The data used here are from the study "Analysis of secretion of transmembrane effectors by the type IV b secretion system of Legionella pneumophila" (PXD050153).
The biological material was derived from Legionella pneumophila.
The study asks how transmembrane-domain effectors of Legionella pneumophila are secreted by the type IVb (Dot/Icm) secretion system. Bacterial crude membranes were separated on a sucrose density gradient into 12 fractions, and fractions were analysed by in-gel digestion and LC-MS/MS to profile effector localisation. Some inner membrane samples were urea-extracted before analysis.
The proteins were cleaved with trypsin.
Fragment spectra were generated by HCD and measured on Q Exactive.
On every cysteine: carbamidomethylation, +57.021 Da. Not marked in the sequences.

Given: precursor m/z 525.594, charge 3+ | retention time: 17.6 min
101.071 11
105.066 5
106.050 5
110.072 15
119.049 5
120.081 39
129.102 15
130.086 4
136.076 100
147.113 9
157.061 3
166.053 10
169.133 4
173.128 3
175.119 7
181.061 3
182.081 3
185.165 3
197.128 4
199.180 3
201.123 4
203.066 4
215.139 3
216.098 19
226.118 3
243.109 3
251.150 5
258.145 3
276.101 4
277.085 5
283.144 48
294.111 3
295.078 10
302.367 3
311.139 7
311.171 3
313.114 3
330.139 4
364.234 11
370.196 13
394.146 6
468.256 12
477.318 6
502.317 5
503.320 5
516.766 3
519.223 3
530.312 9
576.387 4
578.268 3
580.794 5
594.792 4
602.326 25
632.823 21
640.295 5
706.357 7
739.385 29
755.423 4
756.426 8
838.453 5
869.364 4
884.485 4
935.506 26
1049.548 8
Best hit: YFSQNPVHGEQLR
Confidence: secure
PTMs: none
Molecular formula: C70H103N21O21
Theoretical neutral mass: 1573.7637 Da
Bond coverage: 8 of 12
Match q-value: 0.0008
Precursor neutral mass: 1573.760 Da
Stretches of unproven order: S3-Q4, G9-L12
Ions assigned: 101.071 (Q immonium), 110.072 (H immonium), 120.081 (F immonium), 136.076 (Y immonium), 169.133 (internal PV-CO), 175.119 (y1), 197.128 (internal PV), 216.098 (internal SQ), 243.109 (internal QN), 283.144 (a2), 311.139 (b2), 311.171 (internal NPV), 330.139 (internal SQN), 370.196 (y6++), 468.256 (y8++), 516.766 (y9-NH3++), 580.794 (y10-NH3++), 602.326 (y5), 632.823 (y11++), 706.357 (y12++), 739.385 (y6), 838.453 (y7), 935.506 (y8), 1049.548 (y9)